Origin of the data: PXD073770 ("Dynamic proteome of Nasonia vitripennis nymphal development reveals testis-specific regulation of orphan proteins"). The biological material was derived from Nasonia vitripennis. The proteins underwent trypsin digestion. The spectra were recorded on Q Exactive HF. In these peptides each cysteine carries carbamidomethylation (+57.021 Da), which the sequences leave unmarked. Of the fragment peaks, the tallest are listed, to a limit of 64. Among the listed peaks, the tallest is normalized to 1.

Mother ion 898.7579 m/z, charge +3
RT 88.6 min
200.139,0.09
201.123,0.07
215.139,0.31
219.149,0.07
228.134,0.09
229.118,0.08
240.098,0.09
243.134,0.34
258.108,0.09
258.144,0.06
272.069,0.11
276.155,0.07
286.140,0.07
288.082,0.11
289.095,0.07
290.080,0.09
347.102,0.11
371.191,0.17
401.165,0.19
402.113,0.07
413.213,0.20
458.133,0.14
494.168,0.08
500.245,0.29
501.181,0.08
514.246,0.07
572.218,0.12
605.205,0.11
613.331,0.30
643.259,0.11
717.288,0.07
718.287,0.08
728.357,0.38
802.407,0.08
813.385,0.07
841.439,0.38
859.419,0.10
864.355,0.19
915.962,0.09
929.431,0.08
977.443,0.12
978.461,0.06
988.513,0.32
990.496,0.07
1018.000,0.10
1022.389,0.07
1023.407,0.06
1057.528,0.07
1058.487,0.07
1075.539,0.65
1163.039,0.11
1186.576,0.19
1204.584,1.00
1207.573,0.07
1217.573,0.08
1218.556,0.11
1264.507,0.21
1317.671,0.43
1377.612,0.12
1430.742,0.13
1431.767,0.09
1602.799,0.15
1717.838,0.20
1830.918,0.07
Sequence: IEQCEGFIDGDLIESFLDLSHEK
Confidence: high
Modified residues: only the fixed ones | Formula: C118H180N28O42S | Precursor mass error: -0.4 ppm | Share of listed intensity explained: 80% | Protein match: DNA damage-binding protein 1 (A0A7M7LMT6) | Residues: 1082-1104 | Observed mass: 2693.252 Da | Order not fixed by the main ion series: I1-E2, C4-E5, G10-D11, E22-K23
Assignments:
- int LS, 201.123
- a2, 215.139
- int ID, 229.118
- int EQ-H2O, 240.098
- b2, 243.134
- int EQ, 258.108
- y2-H2O, 258.144
- int CE-H2O, 272.069
- y2, 276.155
- int IDG, 286.140
- int DGD, 288.082
- int QC, 289.095
- int CE, 290.080
- int CEG, 347.102
- b3, 371.191
- int IDGD, 401.165
- y3, 413.213
- int CEGF, 494.168
- y4, 500.245
- y5, 613.331
- b6, 717.288
- y6, 728.357
- y7, 841.439
- y15 2+, 859.419
- b7, 864.355
- y16 2+, 915.962
- b8, 977.443
- y8, 988.513
- y18 2+, 1018.000
- y9-H2O, 1057.528
- y9, 1075.539
- y10-H2O, 1186.576
- y10, 1204.584
- y21-H2O 2+, 1217.573
- b11, 1264.507
- y11, 1317.671
- b12, 1377.612
- y12, 1430.742
- y14, 1602.799
- y15, 1717.838
- y16, 1830.918